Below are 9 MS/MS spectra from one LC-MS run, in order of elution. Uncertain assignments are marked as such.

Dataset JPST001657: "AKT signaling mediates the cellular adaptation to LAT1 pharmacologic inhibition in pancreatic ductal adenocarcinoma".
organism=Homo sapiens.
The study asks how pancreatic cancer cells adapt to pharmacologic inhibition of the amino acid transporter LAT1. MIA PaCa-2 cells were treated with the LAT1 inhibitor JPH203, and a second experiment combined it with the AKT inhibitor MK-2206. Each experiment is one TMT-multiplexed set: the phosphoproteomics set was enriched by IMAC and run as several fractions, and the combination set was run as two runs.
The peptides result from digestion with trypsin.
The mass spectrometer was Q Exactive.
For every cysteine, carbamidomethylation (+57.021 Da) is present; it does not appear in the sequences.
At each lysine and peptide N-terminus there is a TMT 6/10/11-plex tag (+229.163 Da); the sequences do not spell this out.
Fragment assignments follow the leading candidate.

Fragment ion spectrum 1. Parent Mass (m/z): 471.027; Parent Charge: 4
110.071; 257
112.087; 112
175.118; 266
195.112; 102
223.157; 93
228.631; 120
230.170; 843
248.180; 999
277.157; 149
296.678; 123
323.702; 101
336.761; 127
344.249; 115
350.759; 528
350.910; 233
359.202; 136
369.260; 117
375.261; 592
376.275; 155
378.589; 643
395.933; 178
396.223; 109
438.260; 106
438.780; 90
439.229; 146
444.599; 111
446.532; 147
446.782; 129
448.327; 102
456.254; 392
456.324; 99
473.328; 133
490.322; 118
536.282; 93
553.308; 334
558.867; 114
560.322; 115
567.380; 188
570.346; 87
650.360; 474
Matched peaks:
175.118 → y1
359.202 → y3
456.254 → y4
228.631 → y4(2+)
553.308 → y5
277.157 → y5(2+)
650.360 → y6
350.759 → b2(2+)
350.910 → b5(3+)
439.229 → y4-NH3
536.282 → y5-NH3
567.380 → b6-H3PO4(2+)
446.532 → precursor-H3PO4(4+)
112.087 → imm. R-NH3
230.170 → intact tag
446.782 → precursor-H3PO4(4+)+i
Ranking:
#1 LKPPRT[+79.9663]PPPPSR, near certain
Calculated mass: 1880.0803 Da
Source protein: Kinase suppressor of Ras 1 (KSR1, Q8IVT5)
Location: 283-294
Protein's organism: Homo sapiens
Precursor neutral mass: 1880.079 Da

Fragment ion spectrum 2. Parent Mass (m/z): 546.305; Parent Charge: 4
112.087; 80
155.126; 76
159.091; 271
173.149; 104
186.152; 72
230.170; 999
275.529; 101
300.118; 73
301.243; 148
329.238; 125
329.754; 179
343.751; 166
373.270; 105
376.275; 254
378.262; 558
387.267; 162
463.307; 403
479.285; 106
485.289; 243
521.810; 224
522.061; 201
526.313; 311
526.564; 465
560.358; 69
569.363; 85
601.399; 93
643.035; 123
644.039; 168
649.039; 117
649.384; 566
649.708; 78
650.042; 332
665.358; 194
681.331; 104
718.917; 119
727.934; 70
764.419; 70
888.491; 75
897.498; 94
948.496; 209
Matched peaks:
376.275 → y1
463.307 → y2
649.384 → y3
764.419 → y4
948.496 → y6
665.358 → y9(2+)
329.238 → b1
343.751 → b2(2+)
378.262 → b3-H3PO4(2+)
301.243 → a1
521.810 → precursor-H3PO4(4+)
300.118 → int PSD
681.331 → int PQRPSD
112.087 → imm. R-NH3
159.091 → imm. W
230.170 → intact tag
522.061 → precursor-H3PO4(4+)+i
Ranking:
#1 VKS[+79.9663]PQRPSDWSK, near certain
Calculated mass: 2181.1916 Da
Source protein: Telomere-associated protein RIF1 (RIF1, Q5UIP0)
Location: 780-791
Protein's organism: Homo sapiens
Precursor neutral mass: 2181.191 Da

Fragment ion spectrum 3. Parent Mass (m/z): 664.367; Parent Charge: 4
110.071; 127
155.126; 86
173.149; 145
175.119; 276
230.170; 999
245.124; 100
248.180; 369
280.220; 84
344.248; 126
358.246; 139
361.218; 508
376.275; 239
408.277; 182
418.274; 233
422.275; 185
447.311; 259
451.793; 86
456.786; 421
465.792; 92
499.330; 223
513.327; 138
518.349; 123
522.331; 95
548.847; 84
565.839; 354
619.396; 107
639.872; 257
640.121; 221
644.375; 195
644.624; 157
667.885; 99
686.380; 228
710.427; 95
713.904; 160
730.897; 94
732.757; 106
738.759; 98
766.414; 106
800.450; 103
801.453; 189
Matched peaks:
175.119 → y1
361.218 → y3
686.380 → y6
565.839 → y8(2+)
730.897 → y12(2+)
766.414 → y13(2+)
358.246 → b2(2+)
422.275 → b3(2+)
245.124 → y2-NH3
456.786 → b4-H3PO4(2+)
513.327 → b5-H3PO4(2+)
548.847 → b6-H3PO4(2+)
713.904 → b10-H3PO4(2+)
639.872 → precursor-H3PO4(4+)
230.170 → intact tag
640.121 → precursor-H3PO4(4+)+i
Ranking:
#1 KQQS[+79.9663]IAGSADSKPIDVSR, near certain
Calculated mass: 2653.4409 Da
Source protein: Aminoacyl tRNA synthase complex-interacting multifunctional protein 1 (AIMP1, Q12904)
Location: 137-154
Protein's organism: Homo sapiens
Precursor neutral mass: 2653.439 Da

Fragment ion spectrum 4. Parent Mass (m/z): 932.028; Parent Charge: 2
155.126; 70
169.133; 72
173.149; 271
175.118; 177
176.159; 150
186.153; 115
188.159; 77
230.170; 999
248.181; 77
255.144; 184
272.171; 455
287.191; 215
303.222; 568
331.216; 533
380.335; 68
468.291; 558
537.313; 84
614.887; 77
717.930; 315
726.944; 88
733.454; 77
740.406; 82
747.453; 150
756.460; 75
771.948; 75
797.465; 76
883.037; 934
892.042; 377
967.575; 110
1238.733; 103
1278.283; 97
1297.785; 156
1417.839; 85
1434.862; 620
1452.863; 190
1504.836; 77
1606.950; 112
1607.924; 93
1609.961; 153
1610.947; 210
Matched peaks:
175.118 → y1
272.171 → y2
468.291 → y4
331.216 → b1
614.887 → b8(2+)
255.144 → y2-NH3
537.313 → y5-H3PO4
1238.733 → y10-H3PO4
1434.862 → y12-H3PO4
717.930 → y12-H3PO4(2+)
740.406 → b6-H2O
1297.785 → b9-H3PO4
747.453 → b11-H3PO4(2+)
303.222 → a1
883.037 → precursor-H3PO4(2+)
230.170 → intact tag
Ranking:
#1 TPVSGSLKS[+79.9663]PVPR, near certain
Calculated mass: 1862.0432 Da
Source protein: THO complex subunit 2 (THOC2, Q8NI27)
Location: 1385-1397
Protein's organism: Homo sapiens
Precursor neutral mass: 1862.041 Da

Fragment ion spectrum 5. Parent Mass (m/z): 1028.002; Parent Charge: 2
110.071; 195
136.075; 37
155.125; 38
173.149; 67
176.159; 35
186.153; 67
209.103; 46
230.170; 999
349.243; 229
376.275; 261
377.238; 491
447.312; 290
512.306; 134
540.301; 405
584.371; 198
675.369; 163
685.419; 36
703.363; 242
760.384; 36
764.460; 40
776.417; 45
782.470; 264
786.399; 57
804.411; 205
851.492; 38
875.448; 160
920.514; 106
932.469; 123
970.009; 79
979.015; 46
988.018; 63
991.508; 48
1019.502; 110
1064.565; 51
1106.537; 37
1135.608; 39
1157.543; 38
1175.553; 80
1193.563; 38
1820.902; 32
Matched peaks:
376.275 → y1
447.312 → y2
584.371 → y3
685.419 → y4
782.470 → y5
377.238 → b1
540.301 → b2
703.363 → b3
804.411 → b4
875.448 → b5
932.469 → b6
1019.502 → b7
1106.537 → b8
764.460 → y5-H2O
851.492 → y6-H3PO4
786.399 → b4-H2O
1175.553 → b9-H3PO4
349.243 → a1
512.306 → a2
675.369 → a3
776.417 → a4
991.508 → a7
979.015 → precursor-H3PO4(2+)
209.103 → int HA
110.071 → imm. H
136.075 → imm. Y
230.170 → intact tag
Ranking:
#1 FYYTAGSSS[+79.9663]PTHAK, near certain
Calculated mass: 2053.9916 Da
Source protein: Claudin-11 (CLDN11, O75508)
Location: 190-203
Protein's organism: Homo sapiens
Precursor neutral mass: 2053.989 Da

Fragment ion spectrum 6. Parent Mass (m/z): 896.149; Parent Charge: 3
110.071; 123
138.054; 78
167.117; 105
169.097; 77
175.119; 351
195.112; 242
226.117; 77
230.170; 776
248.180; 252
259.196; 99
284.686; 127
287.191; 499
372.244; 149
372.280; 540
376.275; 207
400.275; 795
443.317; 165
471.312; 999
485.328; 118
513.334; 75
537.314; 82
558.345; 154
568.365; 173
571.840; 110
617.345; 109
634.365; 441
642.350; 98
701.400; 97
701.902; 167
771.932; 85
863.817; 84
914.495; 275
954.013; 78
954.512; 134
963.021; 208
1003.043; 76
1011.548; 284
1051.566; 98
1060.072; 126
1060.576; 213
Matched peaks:
175.119 → y1
537.314 → y5
634.365 → y6
701.400 → y13(2+)
287.191 → b1
400.275 → b2
471.312 → b3
568.365 → b4
617.345 → y6-NH3
259.196 → a1
372.280 → a2
443.317 → a3
167.117 → int PP-CO
169.097 → int AP
195.112 → int PP
230.170 → intact tag
Ranking:
#1 GLAPPPPTSAS[+79.9663]PSLLSNRPPPPAR, toss-up
#2 GLAPPPPTS[+79.9663]ASPSLLSNRPPPPAR, long shot
#3 GLAPPPPT[+79.9663]SASPSLLSNRPPPPAR, long shot
Too few site-determining ions to place the modification firmly.
Source protein: WAS/WASL-interacting protein family member 2 (WIPF2, Q8TF74)
Location: 293-316
Protein's organism: Homo sapiens
Precursor neutral mass: 2685.425 Da

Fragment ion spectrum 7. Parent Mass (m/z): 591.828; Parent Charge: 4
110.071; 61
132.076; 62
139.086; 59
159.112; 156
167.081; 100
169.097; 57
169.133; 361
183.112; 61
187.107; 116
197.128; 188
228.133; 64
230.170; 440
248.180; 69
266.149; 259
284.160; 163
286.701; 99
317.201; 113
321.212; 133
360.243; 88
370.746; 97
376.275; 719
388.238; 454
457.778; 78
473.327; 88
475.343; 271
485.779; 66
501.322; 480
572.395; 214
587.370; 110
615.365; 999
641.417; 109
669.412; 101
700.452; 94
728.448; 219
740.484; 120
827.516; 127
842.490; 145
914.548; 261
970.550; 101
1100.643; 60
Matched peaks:
376.275 → y1
475.343 → y2
572.395 → y3
286.701 → y3(2+)
317.201 → b1
388.238 → b2
501.322 → b3
615.365 → b4
728.448 → b5
842.490 → b6
970.550 → b7
641.417 → y4-H3PO4
321.212 → y4-H3PO4(2+)
740.484 → y5-H3PO4
370.746 → y5-H3PO4(2+)
827.516 → y6-H3PO4
914.548 → y7-H3PO4
457.778 → y7-H3PO4(2+)
1100.643 → y9-H3PO4
360.243 → a2
473.327 → a3
587.370 → a4
700.452 → a5
159.112 → int VS-CO
169.097 → int VS-H2O
169.133 → int PV-CO
187.107 → int VS
197.128 → int PV
228.133 → int LN
266.149 → int PVS-H2O
284.160 → int PVS
230.170 → intact tag
Ranking:
#1 SALNLNQPVSVSSVS[+79.9663]PVK, near certain
Calculated mass: 2363.2867 Da
Source protein: GAS2-like protein 3 (GAS2L3, Q86XJ1)
Location: 556-573
Protein's organism: Homo sapiens
Precursor neutral mass: 2363.283 Da

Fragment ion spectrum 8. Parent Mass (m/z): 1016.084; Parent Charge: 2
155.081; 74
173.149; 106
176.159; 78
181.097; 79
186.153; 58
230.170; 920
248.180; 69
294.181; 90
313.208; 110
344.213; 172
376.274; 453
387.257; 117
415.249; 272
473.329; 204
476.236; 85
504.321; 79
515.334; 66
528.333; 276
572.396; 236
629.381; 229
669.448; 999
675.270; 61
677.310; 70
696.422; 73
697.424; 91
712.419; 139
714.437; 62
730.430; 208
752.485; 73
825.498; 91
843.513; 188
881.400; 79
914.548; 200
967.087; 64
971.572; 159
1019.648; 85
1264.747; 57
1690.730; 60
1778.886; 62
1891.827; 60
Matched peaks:
376.274 → y1
572.396 → y3
669.448 → y4
344.213 → b1
415.249 → b2
528.333 → b3
629.381 → b4
730.430 → b5
843.513 → b6
914.548 → b7
971.572 → b8
752.485 → y5-H3PO4
1019.648 → y8-H3PO4
712.419 → b5-H2O
825.498 → b6-H2O
1264.747 → b11-H3PO4
387.257 → a2
967.087 → precursor-H3PO4(2+)
155.081 → int GP
294.181 → int PPV
230.170 → intact tag
Ranking:
#1 NALTTLAGPLT[+79.9663]PPVK, near certain
Calculated mass: 2030.1583 Da
Source protein: Negative elongation factor A (NELFA, Q9H3P2)
Location: 147-161
Protein's organism: Homo sapiens
Precursor neutral mass: 2030.153 Da

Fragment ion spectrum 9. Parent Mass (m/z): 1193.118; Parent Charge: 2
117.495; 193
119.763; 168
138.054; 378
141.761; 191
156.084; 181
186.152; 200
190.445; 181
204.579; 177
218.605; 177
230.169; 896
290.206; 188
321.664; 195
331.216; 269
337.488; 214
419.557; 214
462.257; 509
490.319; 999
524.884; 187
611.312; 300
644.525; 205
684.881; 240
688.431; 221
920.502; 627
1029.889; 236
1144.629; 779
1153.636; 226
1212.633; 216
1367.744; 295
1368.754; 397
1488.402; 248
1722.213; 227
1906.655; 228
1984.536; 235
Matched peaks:
490.319 → y3
920.502 → y7
331.216 → b1
462.257 → b2
688.431 → b4
1367.744 → b10-H3PO4
611.312 → int PERLD
230.169 → intact tag
1368.754 → b10-H3PO4+i
Ranking:
#1 TMIIS[+79.9663]PERLDPFADGGK, very likely
Calculated mass: 2384.2217 Da
Source protein: Splicing factor 3B subunit 1 (SF3B1, O75533)
Location: 125-141
Protein's organism: Homo sapiens
Precursor neutral mass: 2384.221 Da